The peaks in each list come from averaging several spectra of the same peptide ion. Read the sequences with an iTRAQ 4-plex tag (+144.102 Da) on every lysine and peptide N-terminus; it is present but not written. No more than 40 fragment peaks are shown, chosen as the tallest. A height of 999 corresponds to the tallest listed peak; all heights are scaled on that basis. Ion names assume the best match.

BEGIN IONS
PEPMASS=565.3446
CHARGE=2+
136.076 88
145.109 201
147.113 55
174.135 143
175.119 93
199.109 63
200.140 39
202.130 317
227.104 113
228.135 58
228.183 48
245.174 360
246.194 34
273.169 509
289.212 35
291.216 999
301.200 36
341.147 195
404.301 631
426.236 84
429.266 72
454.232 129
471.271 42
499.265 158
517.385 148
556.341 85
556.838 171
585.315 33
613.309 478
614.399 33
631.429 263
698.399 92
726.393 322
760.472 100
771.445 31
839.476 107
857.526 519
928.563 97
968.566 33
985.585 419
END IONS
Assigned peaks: y1 +K 291.216, y2 +I 404.301, y3 +I 517.385, y4 +N 631.429, y5 +E 760.472, y6 +P 857.526, y6 2+ 429.266, y7 +A 928.563, b1 +G 202.130, b2 +A 273.169, b4 +PE 499.265, b5 +N 613.309, b6 +I 726.393, b7 +I 839.476, y4-NH3 614.399, a1 174.135, a2 245.174, a4 471.271, a5 585.315, a6 698.399, p-H2O 2+ 556.341, p-NH3 2+ 556.838, int(PE-CO) 199.109, int(NI-CO) 200.140, int(PE) 227.104, int(NI) 228.135, int(PEN) 341.147, int(PENI) 454.232, cleaved tag 145.109
Best hit: GAPENIIK
Assignment confidence: 0.99
Modifications: only the fixed ones | Theoretical neutral mass: 1128.6746 Da | Share of listed intensity explained: 87% | Order not shown by the fragments: none

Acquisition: Sample: Plasmodium falciparum. Fragmentation: HCD.